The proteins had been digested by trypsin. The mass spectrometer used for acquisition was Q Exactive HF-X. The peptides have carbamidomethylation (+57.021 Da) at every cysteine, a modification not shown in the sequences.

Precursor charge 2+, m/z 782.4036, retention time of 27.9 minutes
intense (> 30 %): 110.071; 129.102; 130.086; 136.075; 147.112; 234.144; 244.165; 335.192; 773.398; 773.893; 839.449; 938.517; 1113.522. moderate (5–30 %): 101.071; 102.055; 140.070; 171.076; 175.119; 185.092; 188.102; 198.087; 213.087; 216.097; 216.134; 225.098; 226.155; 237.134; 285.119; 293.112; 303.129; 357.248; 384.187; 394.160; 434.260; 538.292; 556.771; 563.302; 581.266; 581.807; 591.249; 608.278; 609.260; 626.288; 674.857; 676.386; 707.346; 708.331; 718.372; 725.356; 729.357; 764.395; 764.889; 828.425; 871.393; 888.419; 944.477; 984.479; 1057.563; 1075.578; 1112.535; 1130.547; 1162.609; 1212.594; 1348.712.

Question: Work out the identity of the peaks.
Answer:
mz,ion
147.112,y1 +K
234.144,y2 +S
335.192,y3 +T
434.260,y4 +V
563.302,y5 +E
676.386,y6 +L
839.449,y7 +Y
938.517,y8 +V
1075.578,y9 +H
538.292,y9^2
1162.609,y10 +S
581.807,y10^2
1348.712,y12 +SV
674.857,y12^2
718.372,y13^2 +S
216.097,b2 +QS
303.129,b3 +S
626.288,b6 +VSH
725.356,b7 +V
888.419,b8 +Y
1130.547,b10 +LE
129.102,y1-18
130.086,y1-17
216.134,y2-18
1057.563,y9-18
198.087,b2-18
285.119,b3-18
384.187,b4-18
608.278,b6-18
609.260,b6-17
707.346,b7-18
708.331,b7-17
871.393,b8-17
984.479,b9-17
1112.535,b10-18
1113.522,b10-17
556.771,b10-18^2
1212.594,b11-17
101.071,a1
188.102,a2
773.398,precursor-18^2
773.893,precursor-17^2
225.098,internal SH
237.134,internal HV
102.055,immonium E
110.071,immonium H
136.075,immonium Y

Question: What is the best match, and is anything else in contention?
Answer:
  QSSVSHVYLEVTSK: very high